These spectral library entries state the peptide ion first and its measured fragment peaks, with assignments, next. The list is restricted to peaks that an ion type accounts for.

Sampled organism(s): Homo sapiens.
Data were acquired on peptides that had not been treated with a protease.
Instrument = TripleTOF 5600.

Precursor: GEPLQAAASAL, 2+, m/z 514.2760
290.172:717 (y3)
339.208:757 (int(PLQ))
397.224:565 (b4)
432.245:391 (y5)
525.273:841 (b5)
552.323:684 (int(PLQAAA))
596.320:527 (b6)
639.350:486 (a7)
650.339:363 (b7-17)
667.351:915 (b7)
738.408:381 (b8)
807.416:989 (b9-18)
825.434:999 (b9)
841.482:403 (y9)
878.449:616 (b10-18)
896.443:829 (b10)
Probability: 0.99